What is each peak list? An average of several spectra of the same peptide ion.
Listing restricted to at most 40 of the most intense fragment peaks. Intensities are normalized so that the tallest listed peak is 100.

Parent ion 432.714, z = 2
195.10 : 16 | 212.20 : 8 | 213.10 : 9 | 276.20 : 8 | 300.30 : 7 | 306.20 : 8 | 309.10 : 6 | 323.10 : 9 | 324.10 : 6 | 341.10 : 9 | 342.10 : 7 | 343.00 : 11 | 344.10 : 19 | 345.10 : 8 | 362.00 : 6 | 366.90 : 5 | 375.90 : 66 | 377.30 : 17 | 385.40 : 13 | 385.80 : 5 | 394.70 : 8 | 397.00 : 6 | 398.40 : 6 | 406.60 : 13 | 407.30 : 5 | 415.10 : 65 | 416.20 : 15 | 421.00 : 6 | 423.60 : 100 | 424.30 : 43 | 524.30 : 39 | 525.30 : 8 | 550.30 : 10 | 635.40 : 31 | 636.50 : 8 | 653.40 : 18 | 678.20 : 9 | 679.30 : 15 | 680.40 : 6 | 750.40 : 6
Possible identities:
* NPEFTTR - very strong
Formula: C37H57N11O13 | Calculated mass: 863.4137 Da | Backbone bonds with an ion: 5 of 6 | Stretches of unproven order: T6-R7
Fragment ions: 276.20 -> y2 | 377.30 -> y3 | 524.30 -> y4 | 653.40 -> y5 | 750.40 -> y6 | 375.90 -> y6 2+ | 212.20 -> b2 | 341.10 -> b3 | 195.10 -> b2-NH3 | 323.10 -> b3-H2O | 423.60 -> precursor-H2O 2+ | 525.30 -> y4 13C

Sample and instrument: The analysed material came from Schizosaccharomyces pombe. Fragmentation by CID. MS2 resolution: low (0.5 m/z tolerance).